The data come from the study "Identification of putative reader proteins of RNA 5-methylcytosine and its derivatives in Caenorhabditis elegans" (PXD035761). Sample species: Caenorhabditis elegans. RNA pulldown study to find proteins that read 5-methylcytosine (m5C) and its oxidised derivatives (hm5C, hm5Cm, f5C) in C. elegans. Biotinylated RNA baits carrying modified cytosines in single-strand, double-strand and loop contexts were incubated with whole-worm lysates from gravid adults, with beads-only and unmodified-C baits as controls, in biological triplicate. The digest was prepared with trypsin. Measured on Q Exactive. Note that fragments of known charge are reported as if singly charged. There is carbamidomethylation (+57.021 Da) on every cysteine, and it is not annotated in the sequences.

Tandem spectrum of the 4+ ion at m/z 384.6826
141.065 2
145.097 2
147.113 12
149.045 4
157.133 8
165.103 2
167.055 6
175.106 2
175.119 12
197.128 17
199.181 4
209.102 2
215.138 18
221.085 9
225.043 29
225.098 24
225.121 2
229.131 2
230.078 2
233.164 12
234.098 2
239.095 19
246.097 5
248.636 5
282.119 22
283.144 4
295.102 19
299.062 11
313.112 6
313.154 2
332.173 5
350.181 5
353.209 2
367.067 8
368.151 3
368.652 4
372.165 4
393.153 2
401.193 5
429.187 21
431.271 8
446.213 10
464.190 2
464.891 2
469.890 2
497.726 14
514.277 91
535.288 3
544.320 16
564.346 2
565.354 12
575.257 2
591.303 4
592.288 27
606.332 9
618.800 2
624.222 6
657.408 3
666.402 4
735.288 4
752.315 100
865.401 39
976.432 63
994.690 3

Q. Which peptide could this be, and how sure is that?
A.
1. GSHFIELCCQ[+0.9840]RK (98%)

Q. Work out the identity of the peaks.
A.
147.11,y1
225.10,internal SH
282.12,b3
368.15,y5-NH3^2+
372.17,internal SHF
401.19,a4
429.19,b4
497.73,y7^2+
575.26,y4-NH3
592.29,y4
618.80,y9-H2O^2+
735.29,y5-NH3
752.32,y5
865.40,y6
976.43,y7-H2O

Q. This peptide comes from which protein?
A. Probable methylcrotonoyl-CoA carboxylase beta chain, mitochondrial (mccc-2, P34385), residues 429 to 440.